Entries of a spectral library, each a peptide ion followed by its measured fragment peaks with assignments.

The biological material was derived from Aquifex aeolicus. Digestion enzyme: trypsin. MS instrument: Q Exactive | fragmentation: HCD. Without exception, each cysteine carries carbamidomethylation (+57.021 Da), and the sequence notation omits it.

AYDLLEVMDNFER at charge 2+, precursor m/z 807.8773
175.119	18	y1
199.180	7	internal-LL-CO
201.123	11	internal-DL-CO
202.082	8	?
207.113	32	a2
227.175	5	internal-LL
228.134	5	?
229.118	11	internal-DL
235.107	22	b2
243.133	8	internal-LE
279.097	14	internal-YD
281.124	5	?
317.109	8	?
342.202	11	internal-DLL
350.134	100	b3
392.181	7	internal-YDL
413.239	7	?
418.198	6	?
435.224	13	a4
463.218	20	b4
548.315	6	?
565.273	30	y4
576.303	7	b5
638.305	7	?
680.299	22	y5
705.345	5	b6
764.434	7	?
811.339	54	y6
857.435	11	?
910.408	56	y7
972.571	5	?
1021.440	11	y8-H2O
1037.544	8	?
1039.449	90	y8
1135.652	6	?
1152.535	54	y9
1200.608	9	?
1206.669	8	?
1265.618	13	y10
1380.646	17	y11
Reliability: 99%

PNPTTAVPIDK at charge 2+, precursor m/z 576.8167
167.055	4	?
167.082	15	?
173.129	100	?
175.119	9	?
184.108	15	a2
195.078	5	b2-NH3
199.108	4	?
201.123	26	?
212.103	45	b2
251.103	8	?
262.140	11	y2
279.097	11	?
304.161	4	?
355.071	8	?
356.070	11	?
371.192	6	internal-PTTA
403.230	8	?
470.261	6	internal-PTTAV
471.266	7	y9^2
471.770	14	?
472.276	45	y4
475.004	4	?
532.274	3	?
571.344	5	y5
572.349	5	?
579.319	6	?
589.295	17	?
643.386	4	?
676.326	61	?
706.375	7	?
743.427	5	y7
744.433	11	?
791.353	64	?
845.482	8	?
936.409	4	?
941.529	9	y9
942.532	43	?
954.416	83	?
1056.568	4	?
1067.534	3	?
Reliability: 98%

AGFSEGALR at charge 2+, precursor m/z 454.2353
155.082	3	?
166.050	11	?
175.119	12	y1
177.102	10	internal-GF-CO
183.077	28	?
200.103	54	?
205.097	4	internal-GF
207.113	8	internal-FS-CO
216.133	4	?
217.079	3	?
234.145	23	?
235.108	7	internal-FS
235.144	10	?
263.139	21	?
276.134	5	b3
288.203	4	y2
299.172	4	?
307.666	3	y6-H2O^2
331.207	3	?
347.229	29	?
359.240	4	y3
362.207	17	?
381.200	4	y7-H2O^2
390.206	3	y7^2
409.750	9	?
416.261	44	y4
437.240	6	?
445.242	5	?
446.297	12	?
473.240	5	?
527.296	3	y5-H2O
545.304	38	y5
609.361	27	?
614.327	7	y6-H2O
632.336	100	y6
642.318	3	?
708.429	48	?
779.405	14	y7
819.460	15	?
836.423	18	y8
Reliability: 99%

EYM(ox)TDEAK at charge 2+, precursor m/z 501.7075
150.055	27	?
151.138	8	?
175.119	11	?
200.142	12	?
209.253	9	?
218.150	81	y2
230.081	10	?
247.108	100	?
265.118	70	a2
275.103	37	b2-H2O
293.113	9	b2
312.991	12	?
323.655	26	y6-CH4SO^2
329.184	20	y3-H2O
346.649	16	y6-H2O^2
347.193	23	y3
355.653	11	y6^2
358.140	24	?
364.114	9	internal-M(ox)TD
376.151	11	b3-CH4SO
409.187	11	?
413.172	10	?
422.139	55	b3-H2O
451.699	32	?
460.706	30	?
462.218	58	y4
478.708	9	?
545.257	49	y5-H2O
563.267	95	y5
646.301	42	y6-CH4SO
710.151	9	?
710.300	58	y6
Reliability: 99%

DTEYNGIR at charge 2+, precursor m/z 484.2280
171.076	10	?
173.128	12	?
175.119	61	y1
189.087	55	a2
197.128	14	?
199.071	56	b2-H2O
209.103	15	?
213.087	10	?
215.139	19	?
217.082	37	b2
221.128	16	?
227.102	12	?
233.092	11	?
247.108	16	?
297.684	9	?
303.177	16	?
328.115	34	b3-H2O
345.225	28	y3
346.211	21	?
362.181	13	?
383.203	10	?
403.191	16	?
435.188	55	?
442.243	13	y4-NH3
459.269	43	y4
460.253	30	?
462.219	14	?
497.307	10	?
594.361	9	?
622.331	100	y5
623.324	50	?
625.283	12	?
643.280	14	?
691.417	21	?
723.365	9	?
726.333	13	?
733.362	18	y6-H2O
751.373	97	y6
768.429	15	?
772.323	12	?
Reliability: 99%